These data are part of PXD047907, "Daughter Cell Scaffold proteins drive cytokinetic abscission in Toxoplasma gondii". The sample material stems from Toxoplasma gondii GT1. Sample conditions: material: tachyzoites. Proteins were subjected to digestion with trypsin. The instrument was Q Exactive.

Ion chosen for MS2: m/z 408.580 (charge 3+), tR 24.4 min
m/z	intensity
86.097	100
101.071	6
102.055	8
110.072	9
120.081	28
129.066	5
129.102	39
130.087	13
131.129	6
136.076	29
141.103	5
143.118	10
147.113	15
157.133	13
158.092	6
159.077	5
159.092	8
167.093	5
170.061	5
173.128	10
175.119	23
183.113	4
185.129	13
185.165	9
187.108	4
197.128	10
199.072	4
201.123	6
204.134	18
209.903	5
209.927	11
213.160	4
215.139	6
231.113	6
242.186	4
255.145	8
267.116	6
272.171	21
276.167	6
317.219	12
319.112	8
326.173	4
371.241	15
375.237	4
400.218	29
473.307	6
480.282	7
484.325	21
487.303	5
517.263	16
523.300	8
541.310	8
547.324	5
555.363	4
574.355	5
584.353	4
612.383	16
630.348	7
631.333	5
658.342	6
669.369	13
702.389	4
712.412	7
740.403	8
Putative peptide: RPTVSAGALVPR (firm)
Modifications: none; Chemical formula: C53H94N18O15; Share of listed intensity explained: 36%; Cleavages seen: 7 of 11; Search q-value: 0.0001; Protein match: 1-phosphatidylinositol 4-kinase (TGGT1_296010, S7UI69); Neutral mass: 1222.718 Da; Stretches of unproven order: R1-S5
Fragment matches: immonium L/I at 86.097, y1-NH3 at 158.092, y1 at 175.119, y2-NH3 at 255.145, y2 at 272.171, y3 at 371.241, y4 at 484.325, b5-H2O at 523.300, b5 at 541.310, y5 at 555.363, y6 at 612.383, b7 at 669.369, a8 at 712.412, b8 at 740.403